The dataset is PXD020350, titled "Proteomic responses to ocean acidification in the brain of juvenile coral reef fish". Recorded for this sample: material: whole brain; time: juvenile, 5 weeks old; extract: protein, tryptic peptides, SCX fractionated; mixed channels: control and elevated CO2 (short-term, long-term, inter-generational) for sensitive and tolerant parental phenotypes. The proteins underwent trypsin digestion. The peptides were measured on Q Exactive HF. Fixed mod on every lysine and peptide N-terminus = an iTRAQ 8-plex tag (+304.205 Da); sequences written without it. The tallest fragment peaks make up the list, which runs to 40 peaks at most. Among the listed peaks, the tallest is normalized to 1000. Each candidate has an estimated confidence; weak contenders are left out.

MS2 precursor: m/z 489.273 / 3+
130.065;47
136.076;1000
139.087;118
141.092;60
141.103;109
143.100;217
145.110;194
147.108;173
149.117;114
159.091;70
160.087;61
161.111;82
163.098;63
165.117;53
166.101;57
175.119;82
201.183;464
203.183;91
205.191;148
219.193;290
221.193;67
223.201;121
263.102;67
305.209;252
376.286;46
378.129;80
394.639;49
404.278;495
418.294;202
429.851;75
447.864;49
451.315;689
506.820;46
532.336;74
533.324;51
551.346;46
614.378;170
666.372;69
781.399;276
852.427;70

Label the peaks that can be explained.
mz,ion
451.315,y1 +K
614.378,y2 +Y
404.278,b1 +V
551.346,b2 +F
666.372,b3 +D
781.399,b4 +D
376.286,a1
263.102,int(FD)
378.129,int(FDD)
136.076,immonium Y
305.209,intact tag

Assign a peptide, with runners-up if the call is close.
  VFDDAYK 99%